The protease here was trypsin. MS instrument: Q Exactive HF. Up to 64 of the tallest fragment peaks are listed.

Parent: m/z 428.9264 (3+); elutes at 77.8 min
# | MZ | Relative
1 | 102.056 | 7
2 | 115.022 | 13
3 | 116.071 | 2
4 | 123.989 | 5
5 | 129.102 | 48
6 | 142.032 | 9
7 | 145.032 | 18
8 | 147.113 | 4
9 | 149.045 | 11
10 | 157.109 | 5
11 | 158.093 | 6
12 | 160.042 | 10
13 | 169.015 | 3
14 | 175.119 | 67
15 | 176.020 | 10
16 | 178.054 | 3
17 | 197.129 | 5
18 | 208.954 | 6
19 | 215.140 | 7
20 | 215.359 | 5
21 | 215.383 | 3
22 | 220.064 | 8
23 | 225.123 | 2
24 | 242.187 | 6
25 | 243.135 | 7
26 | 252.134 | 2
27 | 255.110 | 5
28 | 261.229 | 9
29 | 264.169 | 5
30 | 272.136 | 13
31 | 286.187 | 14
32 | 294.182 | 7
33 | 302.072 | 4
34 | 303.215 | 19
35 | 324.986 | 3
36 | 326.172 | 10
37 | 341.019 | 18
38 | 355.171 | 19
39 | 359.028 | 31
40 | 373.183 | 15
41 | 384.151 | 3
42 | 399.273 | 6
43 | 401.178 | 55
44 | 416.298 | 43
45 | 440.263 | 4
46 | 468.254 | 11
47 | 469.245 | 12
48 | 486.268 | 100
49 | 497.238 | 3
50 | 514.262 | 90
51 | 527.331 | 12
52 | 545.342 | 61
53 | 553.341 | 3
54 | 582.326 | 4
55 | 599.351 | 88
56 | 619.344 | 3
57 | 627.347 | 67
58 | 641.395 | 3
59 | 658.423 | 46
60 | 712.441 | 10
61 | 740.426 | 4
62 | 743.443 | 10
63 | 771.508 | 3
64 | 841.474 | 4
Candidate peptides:
  RDT(fo)LLLELKR, probability 75%
Assigned peaks:
| m/z | ion |
|---|---|
| 175.12 | y1 +R |
| 303.22 | y2 +K |
| 416.30 | y3 +L |
| 545.34 | y4 +E |
| 658.42 | y5 +L |
| 771.51 | y6 +L |
| 272.14 | b2 +RD |
| 401.18 | b3 +T(fo) |
| 514.26 | b4 +L |
| 627.35 | b5 +L |
| 740.43 | b6 +L |
| 157.11 | y1-H2O |
| 158.09 | y1-NH3 |
| 286.19 | y2-NH3 |
| 399.27 | y3-NH3 |
| 527.33 | y4-H2O |
| 264.17 | y4-H2O²⁺ |
| 641.40 | y5-NH3 |
| 255.11 | b2-NH3 |
| 384.15 | b3-NH3 |
| 497.24 | b4-NH3 |
| 373.18 | a3 |
| 486.27 | a4 |
| 599.35 | a5 |
| 712.44 | a6 |
| 215.14 | int(T(fo)L-CO) |
| 225.12 | int(T(fo)L-H2O) |
| 242.19 | int(LK) |
| 243.14 | int(T(fo)L) |
| 102.06 | immonium E |